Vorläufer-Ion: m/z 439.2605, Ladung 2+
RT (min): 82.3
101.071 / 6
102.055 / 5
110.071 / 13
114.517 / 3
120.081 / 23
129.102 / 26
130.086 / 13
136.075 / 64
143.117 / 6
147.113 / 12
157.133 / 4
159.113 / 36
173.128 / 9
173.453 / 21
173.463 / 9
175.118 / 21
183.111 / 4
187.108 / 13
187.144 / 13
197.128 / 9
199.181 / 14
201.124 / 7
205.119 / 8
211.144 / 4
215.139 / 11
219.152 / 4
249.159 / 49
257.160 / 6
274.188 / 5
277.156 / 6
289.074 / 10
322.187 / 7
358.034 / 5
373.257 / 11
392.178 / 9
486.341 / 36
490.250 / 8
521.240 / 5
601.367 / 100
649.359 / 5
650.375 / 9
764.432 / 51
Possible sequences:
1. IYDLVVR | confident, 99%
Formula: C41H68N10O11 | Calculated mass: 876.5069 Da | Precursor mass error: -0.5 ppm | Cleavages seen: 6 of 6 | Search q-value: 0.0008 | Measured neutral mass: 876.506 Da | Stretches of unproven order: none
Fragment ions:
y5 601.367
imm(Y) 136.075
y6 764.432
a2 249.159
y4 486.341
y1 175.118
y3 373.257
b3 392.178
b2 277.156
y2-NH3 257.160
y2 274.188

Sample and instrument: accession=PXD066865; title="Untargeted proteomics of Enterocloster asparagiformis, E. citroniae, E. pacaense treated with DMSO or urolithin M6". Sample conditions: material: cell lysate; treatment: vehicle (DMSO); time: 4 h. Enzymatic digestion was performed using trypsin. Which instrument? Orbitrap Fusion.